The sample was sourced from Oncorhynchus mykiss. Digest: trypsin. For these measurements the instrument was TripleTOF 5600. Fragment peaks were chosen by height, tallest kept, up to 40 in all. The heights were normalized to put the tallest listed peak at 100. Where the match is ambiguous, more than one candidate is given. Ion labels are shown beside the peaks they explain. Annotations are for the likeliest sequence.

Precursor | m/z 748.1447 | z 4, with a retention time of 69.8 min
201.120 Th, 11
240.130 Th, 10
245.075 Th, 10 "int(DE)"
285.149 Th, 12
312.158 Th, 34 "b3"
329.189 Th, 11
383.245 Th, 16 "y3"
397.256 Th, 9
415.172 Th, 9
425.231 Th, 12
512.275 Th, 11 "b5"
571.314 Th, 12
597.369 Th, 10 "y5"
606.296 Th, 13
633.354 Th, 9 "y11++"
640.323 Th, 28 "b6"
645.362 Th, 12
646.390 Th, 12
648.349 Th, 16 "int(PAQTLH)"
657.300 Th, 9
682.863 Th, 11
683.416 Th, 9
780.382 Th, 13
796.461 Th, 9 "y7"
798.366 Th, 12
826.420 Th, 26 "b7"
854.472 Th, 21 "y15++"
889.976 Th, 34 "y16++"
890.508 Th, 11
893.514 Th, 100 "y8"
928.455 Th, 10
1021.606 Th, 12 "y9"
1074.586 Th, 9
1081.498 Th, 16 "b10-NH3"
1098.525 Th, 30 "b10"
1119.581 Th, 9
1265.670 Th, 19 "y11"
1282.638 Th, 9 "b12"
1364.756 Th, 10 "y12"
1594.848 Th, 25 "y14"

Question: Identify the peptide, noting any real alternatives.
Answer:
- PVDLSQWTGNLALTEVDEKPAQTLHVK (99%)

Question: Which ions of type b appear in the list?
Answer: b3, b5, b6, b7, b10 and b12.